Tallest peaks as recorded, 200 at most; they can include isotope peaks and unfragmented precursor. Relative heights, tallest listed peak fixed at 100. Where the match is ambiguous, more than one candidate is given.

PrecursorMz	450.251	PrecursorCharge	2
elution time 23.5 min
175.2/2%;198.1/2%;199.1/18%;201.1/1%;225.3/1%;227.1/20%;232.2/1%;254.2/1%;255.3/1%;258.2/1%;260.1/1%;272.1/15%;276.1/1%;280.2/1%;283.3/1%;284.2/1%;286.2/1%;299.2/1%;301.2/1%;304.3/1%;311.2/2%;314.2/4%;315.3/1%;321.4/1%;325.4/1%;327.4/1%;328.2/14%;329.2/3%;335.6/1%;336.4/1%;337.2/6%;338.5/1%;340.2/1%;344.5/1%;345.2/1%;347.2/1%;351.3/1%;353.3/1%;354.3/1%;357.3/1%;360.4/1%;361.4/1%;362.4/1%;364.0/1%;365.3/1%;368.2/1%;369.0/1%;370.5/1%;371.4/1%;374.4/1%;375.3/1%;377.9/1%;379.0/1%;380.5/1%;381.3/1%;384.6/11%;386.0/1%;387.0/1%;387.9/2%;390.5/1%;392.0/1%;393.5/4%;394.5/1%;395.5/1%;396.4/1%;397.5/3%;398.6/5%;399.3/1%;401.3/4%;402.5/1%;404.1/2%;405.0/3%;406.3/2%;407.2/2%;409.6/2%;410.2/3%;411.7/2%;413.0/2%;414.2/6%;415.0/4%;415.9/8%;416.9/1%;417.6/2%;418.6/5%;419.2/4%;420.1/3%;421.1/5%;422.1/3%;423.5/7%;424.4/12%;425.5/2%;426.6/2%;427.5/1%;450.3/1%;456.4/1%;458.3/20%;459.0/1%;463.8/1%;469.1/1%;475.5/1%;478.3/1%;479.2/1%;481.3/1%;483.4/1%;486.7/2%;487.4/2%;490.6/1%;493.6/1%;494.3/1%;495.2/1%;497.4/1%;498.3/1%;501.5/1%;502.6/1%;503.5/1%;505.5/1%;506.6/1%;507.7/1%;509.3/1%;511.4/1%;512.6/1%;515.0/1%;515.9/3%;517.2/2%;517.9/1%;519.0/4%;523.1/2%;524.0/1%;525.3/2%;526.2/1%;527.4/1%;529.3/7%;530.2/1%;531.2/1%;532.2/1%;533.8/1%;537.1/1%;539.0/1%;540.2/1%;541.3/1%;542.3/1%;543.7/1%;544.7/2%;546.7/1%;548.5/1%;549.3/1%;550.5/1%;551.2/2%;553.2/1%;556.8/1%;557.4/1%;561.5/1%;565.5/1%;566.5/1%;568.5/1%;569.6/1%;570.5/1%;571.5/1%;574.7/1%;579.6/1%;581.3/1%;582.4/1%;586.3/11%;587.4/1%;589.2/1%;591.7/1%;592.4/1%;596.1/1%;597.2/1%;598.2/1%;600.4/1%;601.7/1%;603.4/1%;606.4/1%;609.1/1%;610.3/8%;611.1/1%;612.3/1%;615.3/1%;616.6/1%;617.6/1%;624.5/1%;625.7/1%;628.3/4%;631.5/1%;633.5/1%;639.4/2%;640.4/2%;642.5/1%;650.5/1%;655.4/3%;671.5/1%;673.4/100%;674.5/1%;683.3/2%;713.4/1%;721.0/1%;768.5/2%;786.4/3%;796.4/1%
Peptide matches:
#1 ILSGAGEPR (0.99)
Elemental formula: C38H66N12O13
Explained intensity: 51%
Cleavages seen: 8 of 8
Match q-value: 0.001
Protein match: Plasma membrane calcium-transporting ATPase 2 (Atp2b2, P11506)
Protein positions: 638-646
Organism: Rattus norvegicus
Observed mass: 898.487 Da
Stretches of unproven order: none
Peaks accounted for: 673.4 (y7), 458.3 (y4), 227.1 (b2), 199.1 (a2), 272.1 (y2), 328.2 (y7-H2O++), 424.4 (b5-H2O), 586.3 (y6), 610.3 (b7-H2O), 529.3 (y5), 337.2 (y7++), 314.2 (b3), 401.3 (y3), 628.3 (b7), 786.4 (y8), 655.4 (y7-H2O), 175.2 (y1), 425.5 (b5-H2O isotope), 402.5 (y3 isotope), 530.2 (y5 isotope), 674.5 (y7 isotope), 587.4 (y6 isotope)

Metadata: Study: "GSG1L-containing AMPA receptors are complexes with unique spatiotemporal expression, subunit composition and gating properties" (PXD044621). The sample derives from Rattus norvegicus. Conditions of this sample: material: brain membranes; extract: affinity purified protein complexes, in-gel tryptic digest. Peptides were generated by digestion with trypsin. Acquired on LTQ Orbitrap Elite. Expect fragment mass errors of up to 0.5 m/z.